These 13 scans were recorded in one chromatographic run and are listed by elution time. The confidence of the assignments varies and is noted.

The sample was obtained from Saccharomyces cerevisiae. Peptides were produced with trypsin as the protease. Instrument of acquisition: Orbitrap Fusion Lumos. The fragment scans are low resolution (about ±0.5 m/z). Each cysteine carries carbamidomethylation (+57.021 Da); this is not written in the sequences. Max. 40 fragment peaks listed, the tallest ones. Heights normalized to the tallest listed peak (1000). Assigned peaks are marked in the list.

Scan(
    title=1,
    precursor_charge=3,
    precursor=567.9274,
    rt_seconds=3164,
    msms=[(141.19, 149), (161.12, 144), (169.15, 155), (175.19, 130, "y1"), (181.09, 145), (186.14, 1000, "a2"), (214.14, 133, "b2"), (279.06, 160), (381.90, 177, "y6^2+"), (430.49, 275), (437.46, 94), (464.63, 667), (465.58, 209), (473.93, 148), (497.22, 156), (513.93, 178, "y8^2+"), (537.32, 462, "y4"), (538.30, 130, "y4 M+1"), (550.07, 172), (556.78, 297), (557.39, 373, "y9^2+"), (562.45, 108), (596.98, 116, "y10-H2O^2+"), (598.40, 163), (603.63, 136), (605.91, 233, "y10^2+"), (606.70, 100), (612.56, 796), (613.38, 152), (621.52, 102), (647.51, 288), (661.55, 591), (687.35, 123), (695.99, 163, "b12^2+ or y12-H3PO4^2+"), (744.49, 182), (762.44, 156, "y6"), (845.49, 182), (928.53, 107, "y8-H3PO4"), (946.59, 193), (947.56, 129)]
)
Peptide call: NVPT[Phospho]PSPS[Phospho]PKPQHR
ID confidence: likely, 80%
Competing matches: NVPT[Phospho]PS[Phospho]PSPKPQHR - unlikely, 15%
The peaks do not settle the modification site.

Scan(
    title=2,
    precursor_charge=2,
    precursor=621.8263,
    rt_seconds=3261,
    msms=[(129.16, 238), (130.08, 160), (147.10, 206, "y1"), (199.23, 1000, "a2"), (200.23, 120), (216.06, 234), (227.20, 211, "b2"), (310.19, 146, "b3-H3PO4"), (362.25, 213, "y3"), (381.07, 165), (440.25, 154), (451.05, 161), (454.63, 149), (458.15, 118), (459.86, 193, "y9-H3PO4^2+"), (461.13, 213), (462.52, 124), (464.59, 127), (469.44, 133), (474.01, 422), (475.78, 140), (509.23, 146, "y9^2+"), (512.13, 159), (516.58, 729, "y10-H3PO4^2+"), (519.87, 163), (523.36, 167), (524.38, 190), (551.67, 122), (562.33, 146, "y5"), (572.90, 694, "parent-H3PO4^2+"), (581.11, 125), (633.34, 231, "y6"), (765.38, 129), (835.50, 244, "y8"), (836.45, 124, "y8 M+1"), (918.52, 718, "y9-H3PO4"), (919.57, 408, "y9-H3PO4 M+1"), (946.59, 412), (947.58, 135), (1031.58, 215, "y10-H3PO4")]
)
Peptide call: IIT[Phospho]SDATVSKK
ID confidence: possible, 50%
Competing matches: ILT[Phospho]SDATVSKK - unlikely, 30%; ILTS[Phospho]DATVSKK - unlikely, 15%

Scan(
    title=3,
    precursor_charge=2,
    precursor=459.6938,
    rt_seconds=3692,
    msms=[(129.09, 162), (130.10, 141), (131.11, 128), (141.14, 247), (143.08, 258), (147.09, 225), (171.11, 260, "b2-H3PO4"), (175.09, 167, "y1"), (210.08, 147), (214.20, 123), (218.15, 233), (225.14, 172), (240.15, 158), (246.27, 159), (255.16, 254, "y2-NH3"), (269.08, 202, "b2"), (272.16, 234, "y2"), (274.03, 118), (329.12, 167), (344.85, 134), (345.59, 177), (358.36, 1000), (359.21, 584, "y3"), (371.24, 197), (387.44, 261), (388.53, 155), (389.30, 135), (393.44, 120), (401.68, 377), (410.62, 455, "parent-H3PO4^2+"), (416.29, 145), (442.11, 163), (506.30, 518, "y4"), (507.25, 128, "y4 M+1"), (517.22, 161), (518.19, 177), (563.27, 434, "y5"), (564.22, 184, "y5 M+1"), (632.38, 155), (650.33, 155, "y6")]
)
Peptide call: S[Phospho]TSGFSPR
ID confidence: possible, 60%
Competing matches: ST[Phospho]SGFSPR - possible, 40%
The peaks do not settle the modification site.

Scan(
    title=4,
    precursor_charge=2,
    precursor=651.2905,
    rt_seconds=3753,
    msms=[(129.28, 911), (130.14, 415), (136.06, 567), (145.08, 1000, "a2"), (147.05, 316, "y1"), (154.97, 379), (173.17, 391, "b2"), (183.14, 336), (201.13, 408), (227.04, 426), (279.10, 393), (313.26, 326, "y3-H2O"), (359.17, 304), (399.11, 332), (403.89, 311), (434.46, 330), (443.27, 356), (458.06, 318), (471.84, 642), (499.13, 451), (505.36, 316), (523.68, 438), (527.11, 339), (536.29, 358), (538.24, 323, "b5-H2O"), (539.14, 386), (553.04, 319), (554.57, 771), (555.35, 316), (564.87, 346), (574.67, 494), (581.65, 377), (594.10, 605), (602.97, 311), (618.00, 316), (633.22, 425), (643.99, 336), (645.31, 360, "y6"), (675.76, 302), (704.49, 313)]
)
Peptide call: TAS[Phospho]SETAENIAK
ID confidence: possible, 50%
Competing matches: TASS[Phospho]ETAENIAK - unlikely, 25%; T[Phospho]ASSETAENIAK - unlikely, 15%
The peaks do not settle the modification site.

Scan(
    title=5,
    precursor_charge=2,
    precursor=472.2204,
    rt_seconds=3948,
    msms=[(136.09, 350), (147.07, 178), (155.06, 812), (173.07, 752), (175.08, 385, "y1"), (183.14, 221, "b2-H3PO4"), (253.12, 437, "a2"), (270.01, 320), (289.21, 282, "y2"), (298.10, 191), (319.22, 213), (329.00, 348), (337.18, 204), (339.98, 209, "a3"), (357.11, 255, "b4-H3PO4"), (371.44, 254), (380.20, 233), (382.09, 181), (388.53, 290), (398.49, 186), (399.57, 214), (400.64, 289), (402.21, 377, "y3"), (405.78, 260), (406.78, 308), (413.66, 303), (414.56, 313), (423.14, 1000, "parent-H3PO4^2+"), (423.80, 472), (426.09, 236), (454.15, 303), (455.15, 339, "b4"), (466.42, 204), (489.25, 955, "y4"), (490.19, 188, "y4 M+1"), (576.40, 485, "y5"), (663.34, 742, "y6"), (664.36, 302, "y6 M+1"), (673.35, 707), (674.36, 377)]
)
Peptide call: S[Phospho]ISSSLNR
ID confidence: confident, 99%
Mods: phosphorylation on S1 | Molecular formula: C34H63N12O17P | Share of listed intensity explained: 42%

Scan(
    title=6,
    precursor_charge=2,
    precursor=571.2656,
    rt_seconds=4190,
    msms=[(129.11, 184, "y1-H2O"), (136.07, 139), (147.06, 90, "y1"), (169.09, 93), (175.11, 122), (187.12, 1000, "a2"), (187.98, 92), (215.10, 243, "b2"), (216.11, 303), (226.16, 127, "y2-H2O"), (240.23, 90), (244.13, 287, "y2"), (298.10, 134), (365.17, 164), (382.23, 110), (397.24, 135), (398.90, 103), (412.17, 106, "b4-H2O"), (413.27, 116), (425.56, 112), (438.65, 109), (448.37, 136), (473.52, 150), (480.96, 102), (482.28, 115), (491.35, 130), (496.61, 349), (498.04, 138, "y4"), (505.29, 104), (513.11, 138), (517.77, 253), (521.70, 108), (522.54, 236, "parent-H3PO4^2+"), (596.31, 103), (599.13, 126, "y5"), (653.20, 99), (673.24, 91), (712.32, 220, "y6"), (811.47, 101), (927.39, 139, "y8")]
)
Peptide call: DVSQITSS[Phospho]PK
ID confidence: likely, 80%
Competing matches: DVSQITS[Phospho]SPK - unlikely, 15%
The peaks do not settle the modification site.

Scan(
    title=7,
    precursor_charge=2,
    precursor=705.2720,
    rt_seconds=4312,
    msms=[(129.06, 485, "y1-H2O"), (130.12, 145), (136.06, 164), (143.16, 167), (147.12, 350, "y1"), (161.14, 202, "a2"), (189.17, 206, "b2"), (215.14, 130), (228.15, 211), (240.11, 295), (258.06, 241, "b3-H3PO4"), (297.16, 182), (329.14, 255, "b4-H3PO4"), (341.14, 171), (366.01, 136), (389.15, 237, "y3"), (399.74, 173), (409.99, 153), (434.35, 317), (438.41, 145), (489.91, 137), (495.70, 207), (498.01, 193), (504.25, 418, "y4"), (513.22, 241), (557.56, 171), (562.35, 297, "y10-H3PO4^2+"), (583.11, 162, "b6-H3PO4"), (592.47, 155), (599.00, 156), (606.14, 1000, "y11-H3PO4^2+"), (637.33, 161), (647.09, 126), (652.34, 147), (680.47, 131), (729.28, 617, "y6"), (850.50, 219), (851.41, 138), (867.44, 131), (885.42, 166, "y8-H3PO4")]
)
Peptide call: TSS[Phospho]ASS[Phospho]PQDLEK
ID confidence: unlikely, 35%
Competing matches: TSSAS[Phospho]S[Phospho]PQDLEK - unlikely, 30%; TSS[Phospho]AS[Phospho]SPQDLEK - unlikely, 25%
The peaks do not settle the modification site.

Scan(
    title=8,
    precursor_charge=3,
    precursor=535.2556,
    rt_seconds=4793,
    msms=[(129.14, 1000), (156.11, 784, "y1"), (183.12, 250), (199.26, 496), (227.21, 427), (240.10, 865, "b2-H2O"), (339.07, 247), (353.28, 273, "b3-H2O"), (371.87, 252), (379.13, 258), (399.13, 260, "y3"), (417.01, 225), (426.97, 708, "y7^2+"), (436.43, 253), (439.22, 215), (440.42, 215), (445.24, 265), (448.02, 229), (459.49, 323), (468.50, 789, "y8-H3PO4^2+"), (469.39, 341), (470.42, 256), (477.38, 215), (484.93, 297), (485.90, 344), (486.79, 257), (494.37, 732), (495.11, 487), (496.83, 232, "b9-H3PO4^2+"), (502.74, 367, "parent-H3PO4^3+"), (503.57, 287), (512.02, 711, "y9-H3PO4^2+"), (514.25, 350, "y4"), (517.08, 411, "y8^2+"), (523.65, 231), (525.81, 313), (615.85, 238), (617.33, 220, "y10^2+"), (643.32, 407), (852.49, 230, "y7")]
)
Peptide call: EQLIST[Phospho]PIKDNEH
ID confidence: likely, 75%
Competing matches: EQLIS[Phospho]TPIKDNEH - unlikely, 25%
The peaks do not settle the modification site.

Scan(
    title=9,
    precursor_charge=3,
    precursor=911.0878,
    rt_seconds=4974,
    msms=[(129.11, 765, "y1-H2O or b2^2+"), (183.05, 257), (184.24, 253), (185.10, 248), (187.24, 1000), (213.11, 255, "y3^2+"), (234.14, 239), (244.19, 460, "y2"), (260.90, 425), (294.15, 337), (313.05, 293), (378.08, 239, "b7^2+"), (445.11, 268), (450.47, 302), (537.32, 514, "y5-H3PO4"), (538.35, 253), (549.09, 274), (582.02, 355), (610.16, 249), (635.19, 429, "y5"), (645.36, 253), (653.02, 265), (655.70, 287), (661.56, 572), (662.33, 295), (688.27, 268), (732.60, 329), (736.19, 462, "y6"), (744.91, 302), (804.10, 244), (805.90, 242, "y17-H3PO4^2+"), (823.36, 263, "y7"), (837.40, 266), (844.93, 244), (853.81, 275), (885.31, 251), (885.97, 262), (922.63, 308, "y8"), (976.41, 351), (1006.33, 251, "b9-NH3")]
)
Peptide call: KQQPTGDST[Phospho]PSGTATNSAVSTPLT[Phospho]PK
ID confidence: unlikely, 30%
Competing matches: KQQPTGDSTPSGTATNS[Phospho]AVSTPLT[Phospho]PK - unlikely, 15%; KQQPTGDS[Phospho]TPSGTATNSAVSTPLT[Phospho]PK - unlikely, 15%; KQQPTGDSTPSGTAT[Phospho]NSAVSTPLT[Phospho]PK - unlikely, 10%
The peaks do not settle the modification site.

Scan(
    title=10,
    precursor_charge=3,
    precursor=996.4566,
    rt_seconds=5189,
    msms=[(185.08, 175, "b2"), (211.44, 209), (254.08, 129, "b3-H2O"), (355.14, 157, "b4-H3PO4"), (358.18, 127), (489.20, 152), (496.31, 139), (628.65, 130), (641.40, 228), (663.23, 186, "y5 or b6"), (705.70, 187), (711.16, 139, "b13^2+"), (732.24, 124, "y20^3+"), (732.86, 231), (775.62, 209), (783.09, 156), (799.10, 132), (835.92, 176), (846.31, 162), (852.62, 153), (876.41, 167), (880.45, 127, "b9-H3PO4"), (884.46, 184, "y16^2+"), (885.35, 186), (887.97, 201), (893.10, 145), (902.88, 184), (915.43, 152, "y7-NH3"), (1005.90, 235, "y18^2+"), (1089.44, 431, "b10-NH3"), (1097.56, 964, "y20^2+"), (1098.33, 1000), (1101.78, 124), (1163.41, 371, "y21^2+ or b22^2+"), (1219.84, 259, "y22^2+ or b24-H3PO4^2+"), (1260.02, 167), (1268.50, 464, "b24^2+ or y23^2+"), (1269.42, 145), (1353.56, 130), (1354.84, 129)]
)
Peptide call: SPST[Phospho]PIMPSQNSNNSSSTSAIRPNNYR
ID confidence: possible, 50%
Competing matches: SPS[Phospho]TPIMPSQNSNNSSSTSAIRPNNYR - unlikely, 30%; S[Phospho]PSTPIMPSQNSNNSSSTSAIRPNNYR - unlikely, 10%
The peaks do not settle the modification site.

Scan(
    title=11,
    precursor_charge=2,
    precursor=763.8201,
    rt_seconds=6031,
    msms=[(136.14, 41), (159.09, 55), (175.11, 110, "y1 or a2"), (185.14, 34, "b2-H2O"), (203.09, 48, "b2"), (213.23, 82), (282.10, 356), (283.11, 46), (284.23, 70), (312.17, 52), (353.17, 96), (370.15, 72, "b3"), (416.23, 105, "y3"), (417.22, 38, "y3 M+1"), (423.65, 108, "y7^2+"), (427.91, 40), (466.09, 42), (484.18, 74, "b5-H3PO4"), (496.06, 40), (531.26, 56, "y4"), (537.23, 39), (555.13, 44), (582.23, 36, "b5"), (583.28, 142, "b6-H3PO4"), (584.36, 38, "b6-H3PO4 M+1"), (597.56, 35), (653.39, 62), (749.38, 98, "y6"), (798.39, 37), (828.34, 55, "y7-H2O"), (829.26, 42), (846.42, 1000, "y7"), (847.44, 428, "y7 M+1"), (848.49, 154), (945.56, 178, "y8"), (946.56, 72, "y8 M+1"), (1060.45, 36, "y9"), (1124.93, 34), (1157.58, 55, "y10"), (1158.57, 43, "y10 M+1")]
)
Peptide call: SDS[Phospho]PDVPSMDQIR
ID confidence: likely, 80%
Competing matches: S[Phospho]DSPDVPSMDQIR - unlikely, 15%
The peaks do not settle the modification site.

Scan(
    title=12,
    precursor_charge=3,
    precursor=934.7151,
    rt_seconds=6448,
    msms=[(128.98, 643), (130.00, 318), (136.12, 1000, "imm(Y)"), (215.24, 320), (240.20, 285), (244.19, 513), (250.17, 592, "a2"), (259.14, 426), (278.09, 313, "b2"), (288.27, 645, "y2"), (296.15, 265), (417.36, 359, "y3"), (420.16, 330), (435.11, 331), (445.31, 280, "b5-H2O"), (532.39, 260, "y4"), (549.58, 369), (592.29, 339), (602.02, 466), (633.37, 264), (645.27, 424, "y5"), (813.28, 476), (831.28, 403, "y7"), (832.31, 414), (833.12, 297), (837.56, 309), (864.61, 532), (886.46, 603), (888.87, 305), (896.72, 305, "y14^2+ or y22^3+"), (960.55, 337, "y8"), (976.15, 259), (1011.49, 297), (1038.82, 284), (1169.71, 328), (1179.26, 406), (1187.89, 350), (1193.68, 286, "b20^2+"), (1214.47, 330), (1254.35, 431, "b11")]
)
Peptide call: NYAGGRDEFDEEEYS[Phospho]EGELDEIR
ID confidence: likely, 65%
Competing matches: NYAGGRDEFDEEEY[Phospho]SEGELDEIR - unlikely, 20%
The peaks do not settle the modification site.

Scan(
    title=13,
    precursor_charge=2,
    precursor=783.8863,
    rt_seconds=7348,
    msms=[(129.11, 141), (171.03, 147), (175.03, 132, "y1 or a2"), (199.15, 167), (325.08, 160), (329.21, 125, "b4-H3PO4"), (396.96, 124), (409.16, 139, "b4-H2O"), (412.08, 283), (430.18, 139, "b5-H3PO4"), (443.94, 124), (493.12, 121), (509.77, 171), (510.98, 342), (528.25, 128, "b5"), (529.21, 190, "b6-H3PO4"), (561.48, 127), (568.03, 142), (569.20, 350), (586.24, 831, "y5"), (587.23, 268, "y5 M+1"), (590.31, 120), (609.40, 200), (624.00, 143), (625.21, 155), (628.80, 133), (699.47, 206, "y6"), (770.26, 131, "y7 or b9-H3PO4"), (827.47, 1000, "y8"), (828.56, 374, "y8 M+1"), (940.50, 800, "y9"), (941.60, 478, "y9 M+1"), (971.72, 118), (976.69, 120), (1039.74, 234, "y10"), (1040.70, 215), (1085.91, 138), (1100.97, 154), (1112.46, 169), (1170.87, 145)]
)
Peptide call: SDS[Phospho]GTVLGAIPLNSR
ID confidence: possible, 55%
Competing matches: S[Phospho]DSGTVLGAIPLNSR - unlikely, 25%; SDSGT[Phospho]VLGAIPLNSR - unlikely, 20%
The peaks do not settle the modification site.